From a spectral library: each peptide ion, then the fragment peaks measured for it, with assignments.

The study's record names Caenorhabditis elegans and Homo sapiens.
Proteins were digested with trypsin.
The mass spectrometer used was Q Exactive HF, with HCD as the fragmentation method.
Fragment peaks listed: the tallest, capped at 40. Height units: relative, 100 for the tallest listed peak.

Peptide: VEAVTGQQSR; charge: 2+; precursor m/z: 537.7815
[84.05] 24 imm E-H2O
[84.08] 45
[86.10] 49
[101.07] 28 imm Q
[102.06] 33 imm E
[110.07] 54
[119.08] 16
[120.08] 17
[126.06] 18
[129.07] 18
[129.10] 93
[130.09] 30
[136.08] 35
[138.06] 13
[143.12] 26 int(AV-CO)
[144.07] 21
[147.11] 67
[152.07] 14
[155.08] 11
[159.08] 11 int(TG)
[171.11] 12 int(AV)
[173.09] 17
[173.13] 11
[175.12] 59 y1
[187.11] 11
[201.12] 94 a2
[204.13] 12
[229.12] 100 b2
[256.16] 11
[258.14] 19 int(VTG)
[260.20] 11
[272.17] 24
[275.17] 19
[300.06] 13
[300.16] 62 b3
[575.29] 39 y5
[676.34] 97 y6
[775.40] 32 y7
[776.31] 18
[846.44] 70 y8
P(correct): 99%

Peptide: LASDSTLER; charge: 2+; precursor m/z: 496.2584
[70.07] 52
[72.08] 18
[84.05] 15 imm E-H2O
[84.08] 20
[86.10] 100 imm L/I
[101.07] 11
[102.06] 19 imm E
[110.07] 24
[120.08] 13
[129.07] 14
[129.10] 29
[130.09] 19
[136.08] 9
[147.11] 26
[157.13] 40 a2
[175.12] 20 y1
[180.11] 12
[181.10] 17
[183.15] 36
[185.13] 24 b2
[197.13] 11
[208.11] 20
[209.09] 16
[210.05] 8
[211.14] 10
[215.14] 15
[217.13] 10
[251.15] 9
[258.15] 8
[275.17] 7
[307.14] 10
[522.23] 9
[605.33] 21 y5
[669.30] 7
[718.37] 9
[720.36] 10 y6
[766.35] 14
[782.37] 9
[807.39] 34 y7
[878.41] 11 y8
P(correct): 99%

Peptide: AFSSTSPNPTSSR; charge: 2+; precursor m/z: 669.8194
[110.07] 30
[120.08] 81 imm F
[129.10] 74
[130.09] 32
[136.08] 22
[147.11] 66
[169.10] 17
[175.12] 49 y1
[187.11] 38
[191.12] 64 a2
[201.12] 24
[219.11] 35 b2
[235.12] 26
[240.13] 16
[242.15] 15
[244.17] 17
[249.09] 15
[258.11] 15
[258.14] 37
[276.16] 42
[277.09] 29
[374.17] 13
[376.15] 31
[394.16] 19
[423.22] 21
[433.21] 27 y4-NH3
[520.28] 38
[523.21] 14
[547.28] 24 y5
[603.32] 33
[605.32] 64
[633.27] 19
[651.28] 100
[652.27] 23
[758.38] 79 y7
[845.41] 31 y8
[946.46] 22 y9
[963.53] 20
[1033.50] 17 y10
[1120.53] 34 y11
P(correct): 99%

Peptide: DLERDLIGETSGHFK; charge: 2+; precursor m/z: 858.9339
[120.08] 43 imm F
[129.10] 38 y1-H2O
[130.09] 16 y1-NH3
[136.08] 36
[141.10] 17
[147.11] 35 y1
[167.09] 21
[169.10] 29
[175.12] 28
[185.16] 13
[201.12] 20 a2
[229.12] 15 b2
[272.12] 12
[285.13] 20 int(HF)
[294.18] 58 y2
[298.14] 17
[431.24] 32 y3
[488.27] 21 y4
[575.30] 13 y5
[629.29] 23 b5
[676.35] 23 y6
[698.35] 97
[703.35] 12 b13-H2O++
[712.35] 77 b13++
[742.38] 13 b6
[771.88] 24
[785.88] 29 b14++
[794.89] 26
[795.37] 21
[801.42] 33 y14++
[841.41] 14
[849.93] 52 parent-H2O++
[855.46] 39 b7
[862.41] 30 y8
[1041.52] 26 b9
[1142.57] 13 b10
[1229.60] 19 b11
[1258.63] 18 a12
[1286.62] 100 b12
[1423.68] 22 b13
P(correct): 99%